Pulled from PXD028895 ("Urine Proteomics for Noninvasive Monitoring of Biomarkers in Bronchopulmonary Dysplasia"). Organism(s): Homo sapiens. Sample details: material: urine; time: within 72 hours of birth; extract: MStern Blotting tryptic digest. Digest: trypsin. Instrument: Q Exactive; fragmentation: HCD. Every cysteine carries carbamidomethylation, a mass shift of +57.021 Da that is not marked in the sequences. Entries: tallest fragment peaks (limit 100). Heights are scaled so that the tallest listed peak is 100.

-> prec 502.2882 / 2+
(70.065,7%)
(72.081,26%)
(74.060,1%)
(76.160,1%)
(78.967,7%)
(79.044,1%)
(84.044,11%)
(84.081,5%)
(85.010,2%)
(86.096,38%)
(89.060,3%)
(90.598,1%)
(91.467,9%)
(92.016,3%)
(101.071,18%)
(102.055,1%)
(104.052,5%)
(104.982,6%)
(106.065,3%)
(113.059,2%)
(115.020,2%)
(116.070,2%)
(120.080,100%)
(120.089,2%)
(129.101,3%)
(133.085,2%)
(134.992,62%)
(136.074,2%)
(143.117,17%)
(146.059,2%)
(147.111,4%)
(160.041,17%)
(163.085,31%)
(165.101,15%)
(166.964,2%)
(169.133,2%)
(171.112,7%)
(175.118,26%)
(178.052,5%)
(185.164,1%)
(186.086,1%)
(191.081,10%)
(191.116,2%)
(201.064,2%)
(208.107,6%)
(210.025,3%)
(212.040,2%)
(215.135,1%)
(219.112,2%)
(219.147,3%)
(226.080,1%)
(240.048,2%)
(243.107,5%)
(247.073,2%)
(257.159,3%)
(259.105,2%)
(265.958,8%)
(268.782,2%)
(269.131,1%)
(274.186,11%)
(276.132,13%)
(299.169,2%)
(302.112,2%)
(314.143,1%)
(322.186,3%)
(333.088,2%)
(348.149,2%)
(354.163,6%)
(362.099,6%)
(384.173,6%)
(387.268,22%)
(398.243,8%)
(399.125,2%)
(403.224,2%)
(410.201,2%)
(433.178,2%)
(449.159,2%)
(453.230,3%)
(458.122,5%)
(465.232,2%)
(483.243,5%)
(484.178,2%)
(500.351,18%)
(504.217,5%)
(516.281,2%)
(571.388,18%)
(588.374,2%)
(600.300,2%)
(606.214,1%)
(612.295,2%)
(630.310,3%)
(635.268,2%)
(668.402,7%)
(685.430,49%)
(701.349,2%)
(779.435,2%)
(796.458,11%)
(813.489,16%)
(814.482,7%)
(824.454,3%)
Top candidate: [Carbamyl]-FQNALLVR
Confidence: 0.45
Could also be: [Carbamyl]-FQNALIVR (0.45)
Precursor neutral mass: 1002.562 Da
Identified fragments (first sequence): 72.081 immonium V, 84.044 immonium Q-NH3, 86.096 immonium L/I, 101.071 immonium Q, 120.080 immonium F, 163.085 a1, 175.118 y1, 186.086 int NA, 191.081 b1, 243.107 int QN, 257.159 y2-NH3, 274.186 y2, 299.169 int NAL, 302.112 b2-NH3, 314.143 int QNA, 387.268 y3, 433.178 b3, 500.351 y4, 504.217 b4, 571.388 y5, 668.402 y6-NH3, 685.430 y6, 796.458 y7-NH3, 813.489 y7